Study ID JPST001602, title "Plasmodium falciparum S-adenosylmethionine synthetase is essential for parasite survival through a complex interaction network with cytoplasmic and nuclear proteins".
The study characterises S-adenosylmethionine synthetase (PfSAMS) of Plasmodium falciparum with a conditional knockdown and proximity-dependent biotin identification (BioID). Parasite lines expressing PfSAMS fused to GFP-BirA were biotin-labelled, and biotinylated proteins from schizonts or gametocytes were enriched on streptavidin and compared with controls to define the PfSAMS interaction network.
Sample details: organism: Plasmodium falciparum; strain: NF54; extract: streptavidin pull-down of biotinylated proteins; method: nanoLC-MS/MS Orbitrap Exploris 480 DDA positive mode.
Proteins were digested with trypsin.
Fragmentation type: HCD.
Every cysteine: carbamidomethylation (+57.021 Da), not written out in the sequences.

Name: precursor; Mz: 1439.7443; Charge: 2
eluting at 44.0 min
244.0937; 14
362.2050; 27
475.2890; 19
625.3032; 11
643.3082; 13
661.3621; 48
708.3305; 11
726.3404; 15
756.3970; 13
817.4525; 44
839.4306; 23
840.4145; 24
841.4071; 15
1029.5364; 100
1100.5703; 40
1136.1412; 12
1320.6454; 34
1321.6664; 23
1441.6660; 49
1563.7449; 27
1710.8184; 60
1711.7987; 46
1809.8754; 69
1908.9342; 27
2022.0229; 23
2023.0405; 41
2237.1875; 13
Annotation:
362.2050  y4
475.2890  y5 +L
661.3621  y6 +W
817.4525  y8 +GV
1029.5364  y10 +PD
1100.5703  y11 +A
1320.6454  y13 +GY
1563.7449  y15 +NE
1710.8184  y16 +F
1809.8754  y17 +V
1908.9342  y18 +V
2022.0229  y19 +L
643.3082  b6
625.3032  b6-H2O
726.3404  b7-H2O
839.4306  b8-H2O
840.4145  b8-NH3
244.0937  int(NE)
2023.0405  y19 M+1
Call: TINEGQTILVVFNEGYAPDGVWLGGTK, 99%
Molecular formula: C131H200N32O41; Intensity explained: 78%; Bond coverage: 13 of 26